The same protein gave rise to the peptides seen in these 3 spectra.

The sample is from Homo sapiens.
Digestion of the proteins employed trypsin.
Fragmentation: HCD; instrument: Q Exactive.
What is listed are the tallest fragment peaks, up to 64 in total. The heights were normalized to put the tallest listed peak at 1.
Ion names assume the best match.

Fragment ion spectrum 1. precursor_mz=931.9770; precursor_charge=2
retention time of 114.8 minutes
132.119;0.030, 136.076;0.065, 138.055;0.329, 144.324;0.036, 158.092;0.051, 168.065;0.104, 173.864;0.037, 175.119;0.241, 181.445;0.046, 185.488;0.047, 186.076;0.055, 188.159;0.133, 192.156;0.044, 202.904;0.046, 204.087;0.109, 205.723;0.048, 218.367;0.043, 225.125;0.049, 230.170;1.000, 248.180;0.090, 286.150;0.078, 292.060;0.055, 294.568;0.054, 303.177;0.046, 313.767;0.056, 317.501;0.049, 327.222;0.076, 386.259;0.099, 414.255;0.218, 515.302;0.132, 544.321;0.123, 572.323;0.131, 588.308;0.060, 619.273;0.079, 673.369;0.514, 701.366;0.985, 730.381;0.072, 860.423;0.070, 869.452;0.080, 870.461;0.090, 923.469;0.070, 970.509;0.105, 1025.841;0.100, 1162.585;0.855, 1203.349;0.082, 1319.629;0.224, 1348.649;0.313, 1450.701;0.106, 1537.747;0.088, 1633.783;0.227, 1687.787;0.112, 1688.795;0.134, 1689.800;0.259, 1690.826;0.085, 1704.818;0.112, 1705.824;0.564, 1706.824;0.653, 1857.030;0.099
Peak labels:
ion	m/z
imm Y	136.076
y1-NH3	158.092
y1	175.119
cleaved tag	230.170
y2-NH3	286.150
y2	303.177
b1	327.222
a2	386.259
b2	414.255
b3	515.302
y4	544.321
b4	572.323
int PATYGE	619.273
y5	673.369
b5	701.366
y6	730.381
b7	869.452
parent-NH3(2+)	923.469
b8	970.509
y10	1162.585
b11	1319.629
y12	1348.649
First choice: [TMT6plex]-PSTGEPATYGELQQR, 0.99

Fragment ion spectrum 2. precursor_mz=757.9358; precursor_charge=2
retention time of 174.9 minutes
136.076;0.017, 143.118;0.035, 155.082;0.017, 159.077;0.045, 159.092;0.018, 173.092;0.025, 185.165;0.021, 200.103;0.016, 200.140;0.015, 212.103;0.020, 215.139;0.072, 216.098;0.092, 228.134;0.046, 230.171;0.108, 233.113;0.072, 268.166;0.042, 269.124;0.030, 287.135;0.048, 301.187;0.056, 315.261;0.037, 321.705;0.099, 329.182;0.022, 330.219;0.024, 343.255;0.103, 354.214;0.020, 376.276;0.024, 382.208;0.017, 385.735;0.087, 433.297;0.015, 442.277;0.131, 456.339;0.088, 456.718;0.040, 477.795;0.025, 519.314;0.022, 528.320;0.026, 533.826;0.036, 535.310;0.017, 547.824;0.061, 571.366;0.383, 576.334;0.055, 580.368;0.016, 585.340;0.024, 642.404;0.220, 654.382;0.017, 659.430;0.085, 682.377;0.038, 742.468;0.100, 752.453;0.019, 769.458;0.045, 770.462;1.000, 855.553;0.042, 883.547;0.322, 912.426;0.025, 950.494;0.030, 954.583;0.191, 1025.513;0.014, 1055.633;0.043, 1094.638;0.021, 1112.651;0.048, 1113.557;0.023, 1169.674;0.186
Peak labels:
ion	m/z
int AT-H2O	155.082
int TG	159.077
int AT	173.092
int AQ	200.103
int TGG	216.098
int GGI	228.134
cleaved tag	230.171
y2	233.113
int ATGG	287.135
a1	315.261
int TGGI	329.182
b1	343.255
b2	456.339
b3	571.366
b4	642.404
a5	742.468
b5-H2O	752.453
b5	770.462
a6	855.553
b6	883.547
b7	954.583
b8	1055.633
b9-H2O	1094.638
b9	1112.651
b10	1169.674
First choice: [TMT6plex]-LLDAQLATGGIVD, 0.99

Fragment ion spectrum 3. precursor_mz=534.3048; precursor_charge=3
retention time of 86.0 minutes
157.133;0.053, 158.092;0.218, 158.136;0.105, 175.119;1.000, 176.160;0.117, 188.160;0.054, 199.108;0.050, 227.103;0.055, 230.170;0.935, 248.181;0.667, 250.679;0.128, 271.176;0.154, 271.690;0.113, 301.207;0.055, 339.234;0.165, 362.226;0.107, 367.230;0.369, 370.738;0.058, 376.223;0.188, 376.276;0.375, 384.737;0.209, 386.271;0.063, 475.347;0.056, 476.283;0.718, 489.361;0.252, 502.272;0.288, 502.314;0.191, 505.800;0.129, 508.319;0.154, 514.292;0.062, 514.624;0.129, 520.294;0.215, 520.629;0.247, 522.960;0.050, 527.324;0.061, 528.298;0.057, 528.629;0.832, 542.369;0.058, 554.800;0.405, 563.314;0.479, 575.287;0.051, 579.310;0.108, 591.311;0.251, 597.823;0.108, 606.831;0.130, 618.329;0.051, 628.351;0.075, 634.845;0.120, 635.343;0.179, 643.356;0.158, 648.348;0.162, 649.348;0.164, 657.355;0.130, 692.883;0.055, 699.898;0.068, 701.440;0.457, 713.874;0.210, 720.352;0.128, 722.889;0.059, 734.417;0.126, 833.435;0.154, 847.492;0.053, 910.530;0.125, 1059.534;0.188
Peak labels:
ion	m/z
y1-NH3	158.092
y1	175.119
int PE-CO	199.108
int PE	227.103
cleaved tag	230.170
y2-NH3	271.176
b2(2+)	271.690
b4-NH3(2+)	376.223
b4(2+)	384.737
b1	386.271
y4	476.283
b6(2+)	505.800
parent-H2O(3+)	528.298
parent-NH3(3+)	528.629
b2	542.369
b7-NH3(2+)	554.800
b7(2+)	563.314
y5	591.311
b8-H2O(2+)	597.823
b8(2+)	606.831
b9-H2O(2+)	648.348
b9(2+)	657.355
y6	720.352
y7	833.435
y9	1059.534
First choice: [TMT6plex]-RRPELEDSTLR, 0.99

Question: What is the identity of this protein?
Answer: Plectin (PLEC, Q15149).